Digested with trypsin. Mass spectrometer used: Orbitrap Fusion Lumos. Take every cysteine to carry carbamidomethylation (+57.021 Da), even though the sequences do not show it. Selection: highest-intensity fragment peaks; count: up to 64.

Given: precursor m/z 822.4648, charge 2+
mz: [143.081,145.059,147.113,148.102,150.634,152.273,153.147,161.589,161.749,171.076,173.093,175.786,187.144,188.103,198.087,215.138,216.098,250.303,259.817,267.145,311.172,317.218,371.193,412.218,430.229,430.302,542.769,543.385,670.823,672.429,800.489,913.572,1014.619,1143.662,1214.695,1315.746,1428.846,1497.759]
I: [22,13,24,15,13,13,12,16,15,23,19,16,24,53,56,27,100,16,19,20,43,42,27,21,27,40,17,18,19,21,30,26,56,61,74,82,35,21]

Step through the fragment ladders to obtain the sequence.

In neutral form, the 2+ precursor at m/z 822.4648 has a mass of 1642.915 Da.

y series, C-terminal end first, starting from the mass of water plus a proton (19.018):
y1 147.113: +128.095 = K
y3 317.218: +170.105 = a gap that may be A + V, or G + L/I (this step gives no order)
y4 430.302: +113.084 = L/I
y5 543.385: +113.083 = L/I
y6 672.429: +129.044 = E
y7 800.489: +128.060 = Q
y8 913.572: +113.083 = L/I
y9 1014.619: +101.047 = T
y10 1143.662: +129.043 = E
y11 1214.695: +71.033 = A
y12 1315.746: +101.051 = T
Remainder from the last y ion to MH+: 328.18 = an unassigned stretch

b series (read from the N-terminus; start 1.007, a proton):
b2 216.098: +215.091 = a gap that may be N + T, or Q + S (this step gives no order)
b4 430.229: +214.131 = a gap that may be L/I + T (this step gives no order)

b 216.098 plus y 1315.746 differs from the neutral mass plus two protons by 113.09 = L/I

Putting the steps together: [215.091 Da]LTAETLQELL[170.105 Da]K. This is not a full sequence. Mass does not tell L from I, so L stands for either.

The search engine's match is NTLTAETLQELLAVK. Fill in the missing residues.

215.091: NT, 215.091 by calculation
170.105: AV, 170.106 by calculation
The peptide's calculated mass is 1642.914 Da.

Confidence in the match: confident, 99%
What each peak is:
216.098,b2
1315.746,y12
1214.695,y11
1143.662,y10
198.087,b2-H2O
1014.619,y9
188.103,a2
311.172,b3-H2O
317.218,y3
430.302,y4
800.489,y7
430.229,b4
371.193,LQE internal
215.138,TL internal
913.572,y8
147.113,y1
187.144,TL-CO internal
672.429,y6
412.218,b4-H2O
173.093,TA internal
543.385,y5